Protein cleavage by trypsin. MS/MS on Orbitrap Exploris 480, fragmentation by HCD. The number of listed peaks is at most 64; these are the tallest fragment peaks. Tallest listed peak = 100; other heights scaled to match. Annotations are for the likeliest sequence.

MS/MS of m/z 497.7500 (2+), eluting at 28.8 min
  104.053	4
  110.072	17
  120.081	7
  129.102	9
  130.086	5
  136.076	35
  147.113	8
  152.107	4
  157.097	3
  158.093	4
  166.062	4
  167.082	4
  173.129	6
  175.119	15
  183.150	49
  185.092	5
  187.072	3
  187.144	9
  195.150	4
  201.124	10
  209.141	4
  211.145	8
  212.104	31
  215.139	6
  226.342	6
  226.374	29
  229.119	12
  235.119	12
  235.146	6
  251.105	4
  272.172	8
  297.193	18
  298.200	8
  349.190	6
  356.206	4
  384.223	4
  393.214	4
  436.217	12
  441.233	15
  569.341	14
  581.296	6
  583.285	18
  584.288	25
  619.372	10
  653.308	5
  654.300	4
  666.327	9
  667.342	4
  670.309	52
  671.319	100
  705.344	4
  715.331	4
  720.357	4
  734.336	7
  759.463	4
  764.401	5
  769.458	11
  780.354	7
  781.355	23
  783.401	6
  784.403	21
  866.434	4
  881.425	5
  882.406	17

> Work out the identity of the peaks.
175.119 y1 +R; 436.217 y4 +SSS; 583.285 y5 +F; 783.401 y7 +IS; 212.104 b3 +GGP; 158.093 y1-17; 120.081 imm(F)

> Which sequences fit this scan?
GGPISFSSSR (confidence 99%)

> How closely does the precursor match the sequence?
Error in ppm: -2.5 (calculated m/z 497.7513).

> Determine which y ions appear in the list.
y1, y4, y5 and y7.

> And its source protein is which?
Myosin-10 (MYH10, P35580), residues 1931 to 1940.